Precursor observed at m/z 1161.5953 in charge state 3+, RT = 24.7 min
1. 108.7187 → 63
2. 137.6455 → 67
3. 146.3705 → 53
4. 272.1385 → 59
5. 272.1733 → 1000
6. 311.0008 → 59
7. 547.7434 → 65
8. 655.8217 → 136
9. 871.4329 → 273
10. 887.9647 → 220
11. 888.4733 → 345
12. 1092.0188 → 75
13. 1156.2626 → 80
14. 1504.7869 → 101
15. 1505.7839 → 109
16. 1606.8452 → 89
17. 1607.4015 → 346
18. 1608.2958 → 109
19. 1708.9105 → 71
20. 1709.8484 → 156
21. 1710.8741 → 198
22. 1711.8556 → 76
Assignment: GATEADRAVPVNEVALDPGAGPAPQADLDAKVDPR
ID confidence: toss-up, 60%
Alternatives: anything else, toss-up, 40%
Labelled peaks:
272.1733,y2
655.8217,b13^2
871.4329,b9
887.9647,y18^2
888.4733,y18^2 13C

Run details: The biological source of the sample is Acididesulfobacillus acetoxydans. Experimental condition: strain: DSM 29876; material: cells; medium: anoxic basal medium with glycerol and yeast extract; time: mid-exponential phase; treatment: sulfate as electron acceptor (20 mM sulfate). Digestion enzyme: trypsin. Precursors were fragmented using HCD; instrument: Orbitrap Exploris 480.